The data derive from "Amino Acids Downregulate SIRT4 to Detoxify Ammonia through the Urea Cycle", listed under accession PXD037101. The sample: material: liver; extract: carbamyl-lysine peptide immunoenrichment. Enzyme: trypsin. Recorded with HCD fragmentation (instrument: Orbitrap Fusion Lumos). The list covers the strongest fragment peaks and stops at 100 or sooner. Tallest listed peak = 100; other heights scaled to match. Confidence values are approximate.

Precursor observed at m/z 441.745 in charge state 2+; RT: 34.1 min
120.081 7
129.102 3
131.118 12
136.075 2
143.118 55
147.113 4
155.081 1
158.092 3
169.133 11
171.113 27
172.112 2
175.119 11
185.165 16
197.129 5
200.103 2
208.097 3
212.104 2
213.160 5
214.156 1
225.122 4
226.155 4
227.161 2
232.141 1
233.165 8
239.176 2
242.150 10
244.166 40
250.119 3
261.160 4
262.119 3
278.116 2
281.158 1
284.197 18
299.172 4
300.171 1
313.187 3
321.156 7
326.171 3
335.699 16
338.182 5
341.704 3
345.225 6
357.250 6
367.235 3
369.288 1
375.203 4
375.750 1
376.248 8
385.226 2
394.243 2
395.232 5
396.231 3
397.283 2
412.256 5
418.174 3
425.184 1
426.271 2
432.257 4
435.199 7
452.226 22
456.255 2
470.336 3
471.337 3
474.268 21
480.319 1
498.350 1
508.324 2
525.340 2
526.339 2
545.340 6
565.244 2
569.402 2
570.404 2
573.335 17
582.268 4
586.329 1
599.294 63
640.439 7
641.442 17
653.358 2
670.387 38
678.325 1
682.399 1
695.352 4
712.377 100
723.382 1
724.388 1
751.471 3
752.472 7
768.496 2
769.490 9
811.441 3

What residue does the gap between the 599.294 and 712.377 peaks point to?
Taking the difference yields 113.083, in agreement with leucine or isoleucine (L/I), residue mass 113.084.

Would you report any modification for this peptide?
No.

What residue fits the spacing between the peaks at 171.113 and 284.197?
Difference 113.084, in line with leucine or isoleucine (L/I) (residue mass 113.084).

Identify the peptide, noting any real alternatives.
#1 AVLFNYR (prob. 0.99)

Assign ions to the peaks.
| m/z | ion |
|---|---|
| 175.119 | y1+ +R |
| 338.182 | y2+ +Y |
| 452.226 | y3+ +N |
| 599.294 | y4+ +F |
| 712.377 | y5+ +L |
| 811.441 | y6+ +V |
| 171.113 | b2+ +AV |
| 284.197 | b3+ +L |
| 158.092 | y1-NH3+ |
| 321.156 | y2-NH3+ |
| 435.199 | y3-NH3+ |
| 582.268 | y4-NH3+ |
| 695.352 | y5-NH3+ |
| 143.118 | a2+ |
| 185.165 | VL-CO internal |
| 213.160 | VL internal |
| 233.165 | LF-CO internal |
| 250.119 | NY-CO internal |
| 261.160 | LF internal |
| 262.119 | FN internal |
| 278.116 | NY internal |
| 375.203 | LFN internal |
| 425.184 | FNY internal |
| 474.268 | VLFN internal |
| 120.081 | Imm-F |
| 136.075 | Imm-Y |

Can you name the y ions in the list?
y1, y2, y3, y4, y5 and y6.

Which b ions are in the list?
b2 and b3.

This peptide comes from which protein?
Complement C3 (C3, P01027), residues 849 to 855.